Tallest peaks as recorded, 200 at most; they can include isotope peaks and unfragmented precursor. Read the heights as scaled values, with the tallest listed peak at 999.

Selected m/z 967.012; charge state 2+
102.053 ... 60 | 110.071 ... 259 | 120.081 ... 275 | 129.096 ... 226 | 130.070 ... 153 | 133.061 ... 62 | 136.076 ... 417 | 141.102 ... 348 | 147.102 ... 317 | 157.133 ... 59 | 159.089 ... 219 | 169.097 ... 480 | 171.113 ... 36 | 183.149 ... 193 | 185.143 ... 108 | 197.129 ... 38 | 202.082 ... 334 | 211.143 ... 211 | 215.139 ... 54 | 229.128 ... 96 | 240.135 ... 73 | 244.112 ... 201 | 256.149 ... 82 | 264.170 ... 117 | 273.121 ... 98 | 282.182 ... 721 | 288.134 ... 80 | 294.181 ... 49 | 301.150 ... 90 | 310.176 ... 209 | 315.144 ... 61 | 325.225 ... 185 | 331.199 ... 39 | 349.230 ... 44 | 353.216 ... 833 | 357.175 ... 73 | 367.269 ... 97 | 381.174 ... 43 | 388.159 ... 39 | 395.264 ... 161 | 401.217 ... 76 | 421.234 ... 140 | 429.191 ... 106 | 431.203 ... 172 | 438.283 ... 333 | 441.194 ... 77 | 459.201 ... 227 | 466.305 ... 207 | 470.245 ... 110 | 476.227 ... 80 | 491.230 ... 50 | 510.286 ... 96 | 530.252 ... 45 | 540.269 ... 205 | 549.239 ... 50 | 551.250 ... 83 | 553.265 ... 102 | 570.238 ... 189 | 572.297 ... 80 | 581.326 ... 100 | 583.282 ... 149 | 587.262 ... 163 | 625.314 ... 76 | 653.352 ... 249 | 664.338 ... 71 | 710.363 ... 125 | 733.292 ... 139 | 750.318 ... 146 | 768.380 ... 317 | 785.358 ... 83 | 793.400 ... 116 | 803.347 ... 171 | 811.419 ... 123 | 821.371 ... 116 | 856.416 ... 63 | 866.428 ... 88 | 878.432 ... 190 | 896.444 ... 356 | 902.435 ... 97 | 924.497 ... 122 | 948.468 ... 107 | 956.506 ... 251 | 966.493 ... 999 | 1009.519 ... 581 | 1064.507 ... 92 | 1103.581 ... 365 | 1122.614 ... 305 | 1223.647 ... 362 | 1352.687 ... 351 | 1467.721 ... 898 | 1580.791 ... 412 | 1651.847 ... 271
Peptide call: APLAIDETLLQDLTEYK [confident]
Mods: none; Molecular formula: C87H141N19O30; Monoisotopic mass: 1932.0092 Da; Backbone bonds with an ion: 13 of 16; Order not shown by the fragments: A1-P2, T14-E15, Y16-K17
Peak identities: y12 at 1467.721, b4 at 353.216, b3 at 282.182, y8 at 1009.519, b2 at 169.097, Imm-Y at 136.076, y13 at 1580.791, y10 at 1223.647, y7 at 896.444, y11 at 1352.687, a2 at 141.102, y6 at 768.380, y9 at 1122.614, y14 at 1651.847, y5 at 653.352, internal PL at 211.143, y2 at 310.176, b5 at 466.305, y4 at 540.269, internal PL-CO at 183.149, y7-H2O at 878.432, a4 at 325.225, internal PLAI at 395.264, b7 at 710.363, b8 at 811.419, b9 at 924.497, b3-H2O at 264.170, b8-H2O at 793.400, b6 at 581.326, internal LQD at 357.175, internal TL at 215.139, internal TL-H2O at 197.129

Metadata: Proteolysis: trypsin.